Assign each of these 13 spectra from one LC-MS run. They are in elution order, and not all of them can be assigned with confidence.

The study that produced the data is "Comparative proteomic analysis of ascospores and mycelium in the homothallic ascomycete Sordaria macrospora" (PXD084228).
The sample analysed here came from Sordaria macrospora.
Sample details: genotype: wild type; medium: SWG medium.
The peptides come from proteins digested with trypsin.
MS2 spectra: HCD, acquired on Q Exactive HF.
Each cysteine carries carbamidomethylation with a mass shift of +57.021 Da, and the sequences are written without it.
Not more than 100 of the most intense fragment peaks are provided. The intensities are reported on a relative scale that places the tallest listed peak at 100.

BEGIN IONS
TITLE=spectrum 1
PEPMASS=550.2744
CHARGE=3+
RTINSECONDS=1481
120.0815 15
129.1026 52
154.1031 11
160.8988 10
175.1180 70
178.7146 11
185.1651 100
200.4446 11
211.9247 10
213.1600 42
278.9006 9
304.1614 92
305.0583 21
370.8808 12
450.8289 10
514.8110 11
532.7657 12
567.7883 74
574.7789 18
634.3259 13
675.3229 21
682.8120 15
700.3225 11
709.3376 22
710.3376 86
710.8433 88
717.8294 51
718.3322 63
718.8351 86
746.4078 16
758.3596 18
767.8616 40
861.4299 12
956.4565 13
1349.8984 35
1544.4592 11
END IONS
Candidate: no confident match
Precursor neutral mass: 1647.801 Da

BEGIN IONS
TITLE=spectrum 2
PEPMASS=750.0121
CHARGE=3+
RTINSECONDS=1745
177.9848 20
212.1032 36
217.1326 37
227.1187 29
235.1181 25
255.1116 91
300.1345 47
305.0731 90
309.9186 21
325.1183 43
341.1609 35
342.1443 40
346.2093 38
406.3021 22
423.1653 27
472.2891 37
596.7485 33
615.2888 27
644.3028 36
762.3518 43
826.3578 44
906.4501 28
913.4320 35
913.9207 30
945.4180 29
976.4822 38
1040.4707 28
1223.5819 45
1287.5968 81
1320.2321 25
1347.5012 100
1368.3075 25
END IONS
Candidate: NPFGGGNAM[+15.9949]VPHM[+15.9949]SGTSLDAQK
Probability: 0.60
Precursor neutral mass: 2247.014 Da
What each peak is:
346.21,y3
906.45,y9
1287.60,y12
644.30,y12++
945.42,y19++
212.10,b2
913.43,y19-CH4SO++
341.16,b3-H2O
342.14,b3-NH3
1040.47,b11-H2O

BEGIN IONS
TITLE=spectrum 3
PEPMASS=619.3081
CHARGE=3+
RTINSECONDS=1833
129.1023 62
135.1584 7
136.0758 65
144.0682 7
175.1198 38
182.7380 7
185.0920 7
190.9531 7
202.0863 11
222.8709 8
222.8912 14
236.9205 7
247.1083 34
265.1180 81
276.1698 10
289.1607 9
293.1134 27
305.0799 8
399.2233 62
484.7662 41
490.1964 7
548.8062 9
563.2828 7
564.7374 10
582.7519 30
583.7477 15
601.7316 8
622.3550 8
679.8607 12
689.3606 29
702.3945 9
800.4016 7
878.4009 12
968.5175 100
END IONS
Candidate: unidentified
Precursor neutral mass: 1854.902 Da

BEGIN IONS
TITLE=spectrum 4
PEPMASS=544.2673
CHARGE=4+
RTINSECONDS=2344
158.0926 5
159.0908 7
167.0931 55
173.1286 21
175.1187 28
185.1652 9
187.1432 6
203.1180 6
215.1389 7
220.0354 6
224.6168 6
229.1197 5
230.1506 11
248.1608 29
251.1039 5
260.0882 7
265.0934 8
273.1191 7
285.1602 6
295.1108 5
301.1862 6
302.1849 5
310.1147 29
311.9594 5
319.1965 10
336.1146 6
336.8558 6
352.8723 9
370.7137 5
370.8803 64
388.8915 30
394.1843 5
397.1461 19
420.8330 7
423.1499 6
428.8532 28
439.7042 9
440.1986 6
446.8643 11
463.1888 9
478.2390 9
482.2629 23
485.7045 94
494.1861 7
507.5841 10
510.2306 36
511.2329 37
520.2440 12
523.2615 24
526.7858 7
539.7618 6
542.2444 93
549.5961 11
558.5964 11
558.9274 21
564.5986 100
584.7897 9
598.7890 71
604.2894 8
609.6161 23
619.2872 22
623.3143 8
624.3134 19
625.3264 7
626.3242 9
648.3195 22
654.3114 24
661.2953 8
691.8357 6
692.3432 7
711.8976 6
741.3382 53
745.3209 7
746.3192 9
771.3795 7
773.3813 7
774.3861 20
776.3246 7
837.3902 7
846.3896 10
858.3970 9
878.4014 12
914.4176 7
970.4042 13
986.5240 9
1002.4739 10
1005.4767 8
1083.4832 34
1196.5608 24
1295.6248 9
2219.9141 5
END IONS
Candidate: no peptide assigned
Precursor neutral mass: 2173.040 Da

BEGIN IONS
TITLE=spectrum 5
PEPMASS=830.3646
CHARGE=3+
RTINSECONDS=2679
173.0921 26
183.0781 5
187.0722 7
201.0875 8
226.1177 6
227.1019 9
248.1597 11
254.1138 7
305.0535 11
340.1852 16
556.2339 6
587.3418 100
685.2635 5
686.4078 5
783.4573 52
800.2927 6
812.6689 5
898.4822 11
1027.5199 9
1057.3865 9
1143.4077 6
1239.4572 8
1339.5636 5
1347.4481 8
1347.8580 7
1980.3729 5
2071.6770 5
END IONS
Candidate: no peptide assigned
Precursor neutral mass: 2488.072 Da

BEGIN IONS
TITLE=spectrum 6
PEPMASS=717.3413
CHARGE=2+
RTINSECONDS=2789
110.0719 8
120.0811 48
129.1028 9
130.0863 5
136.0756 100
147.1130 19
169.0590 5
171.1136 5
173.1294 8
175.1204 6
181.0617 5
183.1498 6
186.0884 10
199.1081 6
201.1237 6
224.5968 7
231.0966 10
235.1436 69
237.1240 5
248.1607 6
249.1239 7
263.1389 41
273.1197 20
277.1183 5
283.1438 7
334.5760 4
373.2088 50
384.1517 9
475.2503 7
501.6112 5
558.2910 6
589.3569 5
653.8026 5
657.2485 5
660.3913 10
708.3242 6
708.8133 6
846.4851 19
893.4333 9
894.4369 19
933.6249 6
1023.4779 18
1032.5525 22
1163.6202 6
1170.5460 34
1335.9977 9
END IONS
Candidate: no peptide assigned
Precursor neutral mass: 1432.668 Da

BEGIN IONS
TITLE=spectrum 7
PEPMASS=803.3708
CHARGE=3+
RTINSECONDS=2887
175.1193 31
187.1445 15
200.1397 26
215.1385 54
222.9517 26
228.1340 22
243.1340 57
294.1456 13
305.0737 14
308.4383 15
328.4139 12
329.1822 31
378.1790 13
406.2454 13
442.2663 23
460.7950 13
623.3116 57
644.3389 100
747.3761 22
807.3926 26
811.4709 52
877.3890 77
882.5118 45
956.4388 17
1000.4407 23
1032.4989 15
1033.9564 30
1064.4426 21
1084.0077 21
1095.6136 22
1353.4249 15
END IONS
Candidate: LEVANQPGREDQDAFDGYLDR
Probability: 0.90
Elemental formula: C102H154N30O38
Error: -5.6 ppm
Matched intensity: 35%
Precursor neutral mass: 2407.091 Da
What each peak is:
175.12,y1
623.31,y5
956.44,y8
877.39,y15++
1033.96,y18++
243.13,b2
215.14,a2

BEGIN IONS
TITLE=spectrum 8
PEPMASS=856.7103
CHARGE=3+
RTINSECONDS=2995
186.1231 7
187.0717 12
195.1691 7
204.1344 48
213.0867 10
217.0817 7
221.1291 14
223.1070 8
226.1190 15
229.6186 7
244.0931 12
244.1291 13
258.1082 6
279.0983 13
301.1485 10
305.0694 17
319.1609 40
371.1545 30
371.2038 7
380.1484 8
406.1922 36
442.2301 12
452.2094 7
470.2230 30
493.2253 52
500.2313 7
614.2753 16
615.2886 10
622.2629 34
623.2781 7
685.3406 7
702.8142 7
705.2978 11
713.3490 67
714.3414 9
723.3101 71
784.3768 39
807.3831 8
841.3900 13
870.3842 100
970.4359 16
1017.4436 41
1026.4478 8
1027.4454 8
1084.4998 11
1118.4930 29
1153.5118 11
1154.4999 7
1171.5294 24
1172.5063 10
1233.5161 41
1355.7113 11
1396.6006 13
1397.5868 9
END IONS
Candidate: unknown
Precursor neutral mass: 2567.109 Da

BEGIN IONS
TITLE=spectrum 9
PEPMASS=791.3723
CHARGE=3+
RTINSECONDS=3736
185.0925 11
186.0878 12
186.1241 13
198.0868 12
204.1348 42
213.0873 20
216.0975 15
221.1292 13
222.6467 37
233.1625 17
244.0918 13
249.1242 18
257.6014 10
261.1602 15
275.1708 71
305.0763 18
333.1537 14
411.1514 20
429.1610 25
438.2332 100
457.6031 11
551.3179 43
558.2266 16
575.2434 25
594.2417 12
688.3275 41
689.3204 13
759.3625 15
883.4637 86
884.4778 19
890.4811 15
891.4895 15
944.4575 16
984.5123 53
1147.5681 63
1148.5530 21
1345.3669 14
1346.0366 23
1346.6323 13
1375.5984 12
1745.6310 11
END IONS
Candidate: no confident match
Precursor neutral mass: 2371.095 Da

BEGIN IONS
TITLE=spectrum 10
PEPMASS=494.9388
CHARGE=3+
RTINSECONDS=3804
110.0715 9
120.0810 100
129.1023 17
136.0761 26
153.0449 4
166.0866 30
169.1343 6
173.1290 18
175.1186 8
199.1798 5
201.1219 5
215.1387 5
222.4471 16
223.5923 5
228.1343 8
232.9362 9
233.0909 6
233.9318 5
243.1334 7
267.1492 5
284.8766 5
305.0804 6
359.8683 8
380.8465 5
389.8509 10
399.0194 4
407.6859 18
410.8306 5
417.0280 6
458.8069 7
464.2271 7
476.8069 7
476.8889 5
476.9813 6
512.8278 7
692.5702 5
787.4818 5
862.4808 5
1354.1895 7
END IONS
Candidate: no peptide assigned
Precursor neutral mass: 1481.795 Da

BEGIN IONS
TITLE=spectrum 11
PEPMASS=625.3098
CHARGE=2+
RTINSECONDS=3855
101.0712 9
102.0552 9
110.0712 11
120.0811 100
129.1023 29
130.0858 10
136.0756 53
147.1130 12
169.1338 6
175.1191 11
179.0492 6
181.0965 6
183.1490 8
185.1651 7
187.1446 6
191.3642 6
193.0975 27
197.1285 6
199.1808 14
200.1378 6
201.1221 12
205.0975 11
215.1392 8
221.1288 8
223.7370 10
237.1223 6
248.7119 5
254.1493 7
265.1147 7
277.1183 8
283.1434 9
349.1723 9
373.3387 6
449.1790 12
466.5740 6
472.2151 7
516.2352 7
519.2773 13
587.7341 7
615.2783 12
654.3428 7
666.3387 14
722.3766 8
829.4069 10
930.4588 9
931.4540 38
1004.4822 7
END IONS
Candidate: unassigned
Precursor neutral mass: 1248.605 Da

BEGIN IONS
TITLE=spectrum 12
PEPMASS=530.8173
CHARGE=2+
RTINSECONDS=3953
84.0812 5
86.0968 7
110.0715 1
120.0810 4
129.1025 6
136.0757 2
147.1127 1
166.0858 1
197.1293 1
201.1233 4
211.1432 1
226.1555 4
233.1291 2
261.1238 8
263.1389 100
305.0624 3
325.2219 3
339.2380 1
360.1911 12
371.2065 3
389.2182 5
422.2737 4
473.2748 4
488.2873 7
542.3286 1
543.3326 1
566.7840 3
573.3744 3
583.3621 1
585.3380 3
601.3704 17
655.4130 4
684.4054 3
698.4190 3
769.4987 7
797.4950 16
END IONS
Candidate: no reliable match
Precursor neutral mass: 1059.620 Da

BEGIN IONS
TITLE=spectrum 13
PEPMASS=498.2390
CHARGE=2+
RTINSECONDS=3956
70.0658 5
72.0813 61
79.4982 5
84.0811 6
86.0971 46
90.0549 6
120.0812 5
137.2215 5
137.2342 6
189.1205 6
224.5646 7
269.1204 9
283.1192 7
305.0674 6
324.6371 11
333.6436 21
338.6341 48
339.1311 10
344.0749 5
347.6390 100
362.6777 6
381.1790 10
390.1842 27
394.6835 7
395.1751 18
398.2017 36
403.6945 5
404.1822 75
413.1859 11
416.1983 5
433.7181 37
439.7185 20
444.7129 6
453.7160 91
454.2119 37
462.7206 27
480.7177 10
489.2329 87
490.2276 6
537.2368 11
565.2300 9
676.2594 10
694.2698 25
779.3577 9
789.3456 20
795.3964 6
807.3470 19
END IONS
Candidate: no peptide assigned
Precursor neutral mass: 994.463 Da